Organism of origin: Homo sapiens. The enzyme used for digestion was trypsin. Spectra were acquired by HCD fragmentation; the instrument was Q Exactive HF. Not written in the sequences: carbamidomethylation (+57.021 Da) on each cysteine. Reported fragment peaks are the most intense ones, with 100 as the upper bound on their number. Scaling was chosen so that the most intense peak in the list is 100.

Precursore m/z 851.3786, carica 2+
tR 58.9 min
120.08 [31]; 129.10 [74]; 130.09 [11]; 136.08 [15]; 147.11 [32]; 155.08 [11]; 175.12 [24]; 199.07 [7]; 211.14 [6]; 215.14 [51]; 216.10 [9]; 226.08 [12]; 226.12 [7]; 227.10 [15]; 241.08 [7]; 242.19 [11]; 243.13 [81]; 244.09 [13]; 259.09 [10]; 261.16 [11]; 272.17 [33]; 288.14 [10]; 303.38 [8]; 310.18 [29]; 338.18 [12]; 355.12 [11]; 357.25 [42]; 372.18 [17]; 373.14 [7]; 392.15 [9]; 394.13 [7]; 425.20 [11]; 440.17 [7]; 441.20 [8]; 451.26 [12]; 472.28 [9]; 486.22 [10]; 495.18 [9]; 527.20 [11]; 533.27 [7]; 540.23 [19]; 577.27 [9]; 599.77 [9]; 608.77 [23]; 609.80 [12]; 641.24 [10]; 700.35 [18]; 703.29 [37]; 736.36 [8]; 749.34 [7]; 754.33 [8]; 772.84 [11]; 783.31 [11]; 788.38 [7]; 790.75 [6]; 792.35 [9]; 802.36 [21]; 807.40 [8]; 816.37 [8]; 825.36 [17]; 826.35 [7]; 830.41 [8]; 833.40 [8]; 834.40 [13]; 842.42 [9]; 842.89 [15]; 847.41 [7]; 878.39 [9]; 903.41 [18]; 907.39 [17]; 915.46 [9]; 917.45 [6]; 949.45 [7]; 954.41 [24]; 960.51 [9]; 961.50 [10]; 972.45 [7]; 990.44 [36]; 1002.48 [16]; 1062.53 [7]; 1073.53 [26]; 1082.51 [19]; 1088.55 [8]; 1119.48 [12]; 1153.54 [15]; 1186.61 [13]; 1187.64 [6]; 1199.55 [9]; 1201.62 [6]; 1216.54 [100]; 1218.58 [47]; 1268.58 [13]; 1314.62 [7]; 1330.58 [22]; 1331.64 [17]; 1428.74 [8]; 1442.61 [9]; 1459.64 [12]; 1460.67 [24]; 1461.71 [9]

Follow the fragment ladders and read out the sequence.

The 2+ precursor ion, m/z 851.3786, has neutral mass 1700.743 Da.

Reading from the C-terminal end, the y series starts at water plus a proton (19.018):
y1 147.11: +128.09 = K
y2 310.18: +163.07 = Y
y3 425.20: +115.02 = D
y4 540.23: +115.03 = D
y5 703.29: +163.06 = Y
y6 802.36: +99.07 = V
y7 903.41: +101.05 = T
y8 990.44: +87.03 = S
y9 1119.48: +129.04 = E
y10 1216.54: +97.06 = P
y11 1330.58: +114.04 = N
Delta (MH+ - last y): 371.17 = an unresolved gap

b ladder, read from the N-terminal end, beginning with a proton (1.007):
b2 243.13: +242.12 = possibly E + L/I, or K + N (order not shown)
b3 372.18: +129.05 = E
b4 486.22: +114.04 = N

Putting the steps together: {242.12}ENPESTVYDDYK. This is not a full sequence.

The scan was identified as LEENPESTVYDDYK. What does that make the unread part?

242.12: LE, 242.127 by calculation
Calculated mass 1700.742 Da; observed 1700.743 Da.

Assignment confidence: 0.99
Fragment assignments: 147.11 y1 | 310.18 y2 | 425.20 y3 | 540.23 y4 | 703.29 y5 | 802.36 y6 | 903.41 y7 | 990.44 y8 | 1119.48 y9 | 1216.54 y10 | 608.77 y10^2 | 1330.58 y11 | 243.13 b2 | 372.18 b3 | 486.22 b4 | 129.10 y1-H2O | 130.09 y1-NH3 | 599.77 y10-H2O^2 | 215.14 a2 | 355.12 int. EEN-H2O | 373.14 int. EEN | 394.13 int. YDD | 136.08 imm(Y)